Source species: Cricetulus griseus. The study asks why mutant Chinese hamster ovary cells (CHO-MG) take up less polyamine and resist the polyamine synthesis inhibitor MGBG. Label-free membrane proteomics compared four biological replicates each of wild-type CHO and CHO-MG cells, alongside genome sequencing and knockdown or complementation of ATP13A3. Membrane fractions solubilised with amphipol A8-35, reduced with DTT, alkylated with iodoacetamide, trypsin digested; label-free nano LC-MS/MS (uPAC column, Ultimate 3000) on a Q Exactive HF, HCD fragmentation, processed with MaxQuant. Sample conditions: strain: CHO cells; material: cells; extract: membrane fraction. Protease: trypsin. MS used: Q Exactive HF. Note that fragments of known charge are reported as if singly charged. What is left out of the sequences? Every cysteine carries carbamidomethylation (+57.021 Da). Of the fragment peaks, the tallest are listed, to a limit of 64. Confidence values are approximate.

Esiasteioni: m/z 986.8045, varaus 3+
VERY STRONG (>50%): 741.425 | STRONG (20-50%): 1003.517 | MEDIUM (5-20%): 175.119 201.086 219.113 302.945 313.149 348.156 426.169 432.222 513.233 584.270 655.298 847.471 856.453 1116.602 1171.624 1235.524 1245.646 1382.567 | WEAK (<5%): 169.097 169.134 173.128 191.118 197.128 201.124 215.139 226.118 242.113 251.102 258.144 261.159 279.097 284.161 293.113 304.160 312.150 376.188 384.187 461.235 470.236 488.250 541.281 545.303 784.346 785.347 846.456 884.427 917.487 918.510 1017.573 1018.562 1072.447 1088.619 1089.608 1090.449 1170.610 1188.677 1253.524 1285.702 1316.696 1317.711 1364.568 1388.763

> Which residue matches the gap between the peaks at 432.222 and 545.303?
The distance between the peaks is 113.081, which fits the residue mass of leucine or isoleucine (L/I), 113.084.

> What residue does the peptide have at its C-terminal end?
Arginine, written R.

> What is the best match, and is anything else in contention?
TVGMVAGDEETYEIFAELFDPVIQER
P(correct): 99%

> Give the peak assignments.
y6+: 741.425
y8+: 1003.517
y7+: 856.453
b13+: 1382.567
y1+: 175.119
b12-H2O+: 1235.524
y9+: 1116.602
int. FAE: 348.156
y3+: 432.222
int. FA: 219.113
int. AE: 201.086
y10+: 1245.646
int. PV: 197.128
y4+: 545.303
int. PV-CO: 169.134
b13-H2O+: 1364.568
b3+: 258.144
y11+ M+1: 1317.711
b11-H2O+: 1072.447
int. IF: 261.159
int. FA-CO: 191.118
y11+: 1316.696
a2+: 173.128
b2+: 201.124
b5-H2O+: 470.236
int. YE: 293.113
y2+: 304.160
int. EIFA: 461.235
b6-H2O+: 541.281
b12+: 1253.524
int. LFD: 376.188
b5+: 488.250

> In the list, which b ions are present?
b2, b3, b5, b12 and b13.

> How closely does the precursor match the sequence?
Since the calculated m/z is 986.8074, the error works out to -3.0 ppm.

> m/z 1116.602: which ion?
m/z 1116.602 is identified as y9+, representing the last 9 residues (LFDPVIQER), charge 1+.